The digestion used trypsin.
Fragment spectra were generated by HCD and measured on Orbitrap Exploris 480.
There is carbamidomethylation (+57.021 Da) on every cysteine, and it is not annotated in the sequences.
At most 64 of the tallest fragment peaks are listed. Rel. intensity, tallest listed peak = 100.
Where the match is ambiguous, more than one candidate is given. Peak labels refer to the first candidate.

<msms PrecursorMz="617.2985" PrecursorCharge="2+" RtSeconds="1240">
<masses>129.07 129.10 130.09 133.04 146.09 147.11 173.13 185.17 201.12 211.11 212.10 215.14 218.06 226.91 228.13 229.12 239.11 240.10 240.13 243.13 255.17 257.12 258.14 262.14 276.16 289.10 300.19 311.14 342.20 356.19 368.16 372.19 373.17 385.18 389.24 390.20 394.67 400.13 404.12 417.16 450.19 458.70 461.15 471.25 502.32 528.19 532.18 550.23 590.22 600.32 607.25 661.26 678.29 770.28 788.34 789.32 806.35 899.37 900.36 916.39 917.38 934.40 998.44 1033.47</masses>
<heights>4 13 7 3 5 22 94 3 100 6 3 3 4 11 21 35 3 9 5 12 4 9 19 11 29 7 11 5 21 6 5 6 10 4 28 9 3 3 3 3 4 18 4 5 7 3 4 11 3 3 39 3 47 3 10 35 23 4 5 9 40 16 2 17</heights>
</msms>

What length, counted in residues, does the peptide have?
11 amino acid residues.

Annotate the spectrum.
- 147.11: y1
- 262.14: y2
- 390.20: y3
- 550.23: y4
- 607.25: y5
- 678.29: y6
- 806.35: y7
- 934.40: y8
- 1033.47: y9
- 201.12: b2
- 300.19: b3
- 129.10: y1-H2O
- 130.09: y1-NH3
- 372.19: y3-H2O
- 373.17: y3-NH3
- 590.22: y5-NH3
- 661.26: y6-NH3
- 788.34: y7-H2O
- 789.32: y7-NH3
- 394.67: y7-H2O^2+
- 916.39: y8-H2O
- 917.38: y8-NH3
- 458.70: y8-H2O^2+
- 173.13: a2
- 129.07: int AG
- 218.06: int GC
- 228.13: int VQ
- 257.12: int QQ
- 289.10: int CQ
- 356.19: int VQQ
- 385.18: int QQAG
- 404.12: int CQD
- 417.16: int QAGC
- 461.15: int GCQD
- 133.04: Imm-C(cam)

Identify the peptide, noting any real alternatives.
SLVQQAGCQDK
Estimated probability: 0.99
Next best: none in contention

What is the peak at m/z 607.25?
The peak at m/z 607.25 belongs to y5, i.e. the last 5 residues (GCQDK), charge 1+.

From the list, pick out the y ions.
y1, y2, y3, y4, y5, y6, y7, y8 and y9.